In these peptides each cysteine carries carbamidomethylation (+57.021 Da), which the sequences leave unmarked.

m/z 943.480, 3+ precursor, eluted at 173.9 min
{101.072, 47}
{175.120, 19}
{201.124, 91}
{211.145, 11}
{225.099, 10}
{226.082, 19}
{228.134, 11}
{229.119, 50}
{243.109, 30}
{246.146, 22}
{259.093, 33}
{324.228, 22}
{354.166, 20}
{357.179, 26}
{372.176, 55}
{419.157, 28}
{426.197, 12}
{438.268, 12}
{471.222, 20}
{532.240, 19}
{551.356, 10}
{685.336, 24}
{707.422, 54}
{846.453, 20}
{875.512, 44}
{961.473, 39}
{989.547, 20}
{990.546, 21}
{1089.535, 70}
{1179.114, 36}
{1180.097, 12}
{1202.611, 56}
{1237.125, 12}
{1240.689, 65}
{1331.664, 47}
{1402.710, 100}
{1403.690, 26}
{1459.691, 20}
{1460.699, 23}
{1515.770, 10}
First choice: DLQNPIIVQLCDQWDNPAPVQHVK selected as M+1
Confidence: high, 90%
Could also be: -
Elemental formula: C125H195N35O38S
Bonds covered: 6 of 23
Order not shown by the fragments: D1-L2, P5-D15, P17-A18, P19-K24
Peak labels: immonium Q 101.072; a2 201.124; b2 229.119; PII internal 324.228; b3 357.179; b4 471.222; PIIVQ internal 551.356; y6 707.422; y8 875.512; y9 989.547; y9 isotope 990.546; y20++ 1179.114

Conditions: The biological material was derived from Homo sapiens. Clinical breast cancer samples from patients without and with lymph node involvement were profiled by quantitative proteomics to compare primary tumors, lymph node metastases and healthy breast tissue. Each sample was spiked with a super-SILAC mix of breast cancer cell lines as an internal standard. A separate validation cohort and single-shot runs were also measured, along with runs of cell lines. Sample conditions: strain: MCF7; material: cell line. Cleaved with trypsin. Acquired with HCD fragmentation.